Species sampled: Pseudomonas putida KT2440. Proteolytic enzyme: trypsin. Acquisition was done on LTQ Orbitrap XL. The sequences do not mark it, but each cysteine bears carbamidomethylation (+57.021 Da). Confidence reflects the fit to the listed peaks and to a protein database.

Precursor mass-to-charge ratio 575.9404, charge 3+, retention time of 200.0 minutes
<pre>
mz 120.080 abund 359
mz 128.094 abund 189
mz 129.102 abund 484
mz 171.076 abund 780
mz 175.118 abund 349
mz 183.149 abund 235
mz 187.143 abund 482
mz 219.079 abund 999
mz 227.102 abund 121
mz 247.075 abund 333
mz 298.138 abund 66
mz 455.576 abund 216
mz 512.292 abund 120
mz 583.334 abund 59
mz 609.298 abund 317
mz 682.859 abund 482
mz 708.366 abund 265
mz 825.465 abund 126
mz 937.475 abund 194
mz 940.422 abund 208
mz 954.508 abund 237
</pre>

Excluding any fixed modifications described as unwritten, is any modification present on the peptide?
None.

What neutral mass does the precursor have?
From (m/z − 1.00728) × 3 we get 1724.799 Da.

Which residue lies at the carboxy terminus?
Residue: arginine (R).

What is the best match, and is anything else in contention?
DMDPEALEELAHSIR
Confidence: almost certain

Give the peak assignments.
175.118	y1
219.079	a2
227.102	internal PE
247.075	b2
298.138	internal PEA
455.576	y12+++
512.292	y4
583.334	y5
682.859	y12++
825.465	y7
937.475	y8-NH3
954.508	y8